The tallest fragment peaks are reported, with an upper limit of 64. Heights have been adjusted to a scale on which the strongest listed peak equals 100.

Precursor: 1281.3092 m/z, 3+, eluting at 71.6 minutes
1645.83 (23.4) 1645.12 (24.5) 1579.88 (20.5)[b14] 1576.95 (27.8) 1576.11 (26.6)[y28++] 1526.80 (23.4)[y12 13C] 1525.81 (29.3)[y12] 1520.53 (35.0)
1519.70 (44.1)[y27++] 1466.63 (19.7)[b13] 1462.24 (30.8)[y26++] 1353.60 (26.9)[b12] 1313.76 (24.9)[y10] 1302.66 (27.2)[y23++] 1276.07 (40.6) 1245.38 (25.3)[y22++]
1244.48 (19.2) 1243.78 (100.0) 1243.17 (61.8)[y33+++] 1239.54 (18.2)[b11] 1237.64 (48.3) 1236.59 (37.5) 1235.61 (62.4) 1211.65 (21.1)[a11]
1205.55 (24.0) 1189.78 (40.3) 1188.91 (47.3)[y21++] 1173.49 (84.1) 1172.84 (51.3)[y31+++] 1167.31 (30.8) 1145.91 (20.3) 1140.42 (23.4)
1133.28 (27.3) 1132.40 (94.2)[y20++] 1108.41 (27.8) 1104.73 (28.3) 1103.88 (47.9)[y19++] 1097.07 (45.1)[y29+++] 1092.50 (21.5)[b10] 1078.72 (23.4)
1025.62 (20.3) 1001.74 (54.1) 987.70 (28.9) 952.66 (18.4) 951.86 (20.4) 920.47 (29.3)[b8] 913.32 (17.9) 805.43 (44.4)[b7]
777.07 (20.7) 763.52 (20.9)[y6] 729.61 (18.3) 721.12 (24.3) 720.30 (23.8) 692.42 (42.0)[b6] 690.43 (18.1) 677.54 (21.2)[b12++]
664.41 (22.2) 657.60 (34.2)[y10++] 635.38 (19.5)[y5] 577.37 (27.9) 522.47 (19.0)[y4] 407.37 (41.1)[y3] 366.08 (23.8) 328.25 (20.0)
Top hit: DPNPMHIDATFNIIGPGIVLSNPDRPC(cam)HQIDLFK
Estimated confidence: very high, 99%
Alternatives: -
Molecular formula: C171H265N47O50S2 | Monoisotopic mass: 3840.9080 Da | Matched intensity: 47% | Bond coverage: 18 of 33 | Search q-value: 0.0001 | Source protein: Glycine amidinotransferase, mitochondrial (GATM, P50440)

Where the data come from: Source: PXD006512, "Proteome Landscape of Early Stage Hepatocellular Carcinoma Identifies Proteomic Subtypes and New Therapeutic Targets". Sampled organism(s): Homo sapiens. Proteomic profiling of tumor and paired non-tumor liver tissues from patients with early-stage hepatocellular carcinoma, used to define proteomic subtypes with different clinical outcomes and candidate therapeutic targets. Each sample was pre-fractionated and analysed label-free. The proteins were cleaved with trypsin. The instrument in this experiment was Orbitrap Fusion; ions were fragmented by HCD. Fragments were measured at unit resolution, so match them within 0.5 m/z.